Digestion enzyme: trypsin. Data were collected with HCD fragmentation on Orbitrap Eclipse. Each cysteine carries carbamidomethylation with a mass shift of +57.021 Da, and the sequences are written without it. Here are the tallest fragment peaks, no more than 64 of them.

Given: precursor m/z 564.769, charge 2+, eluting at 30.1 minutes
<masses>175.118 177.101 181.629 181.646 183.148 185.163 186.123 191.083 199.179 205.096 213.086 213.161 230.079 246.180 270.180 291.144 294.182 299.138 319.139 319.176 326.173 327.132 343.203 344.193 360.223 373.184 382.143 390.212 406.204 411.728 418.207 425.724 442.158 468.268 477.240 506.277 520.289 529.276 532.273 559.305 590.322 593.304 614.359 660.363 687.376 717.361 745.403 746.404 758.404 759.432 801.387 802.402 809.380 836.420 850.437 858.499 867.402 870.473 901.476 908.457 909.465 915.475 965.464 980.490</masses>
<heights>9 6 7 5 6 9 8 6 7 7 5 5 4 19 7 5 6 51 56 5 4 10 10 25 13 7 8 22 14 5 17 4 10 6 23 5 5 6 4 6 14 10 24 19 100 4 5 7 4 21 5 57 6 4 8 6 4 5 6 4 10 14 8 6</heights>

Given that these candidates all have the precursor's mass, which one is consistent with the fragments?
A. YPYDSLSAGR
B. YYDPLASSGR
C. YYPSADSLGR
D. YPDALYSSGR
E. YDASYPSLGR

B.

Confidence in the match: 99%
Explained peaks:
y7 687.376
y8 802.402
a2 299.138
y7 2+ 344.193
y5 477.240
y6 590.322
y4 406.204
b3 442.158
b2 327.132
y1 175.118
y9 965.464
internal DP 213.086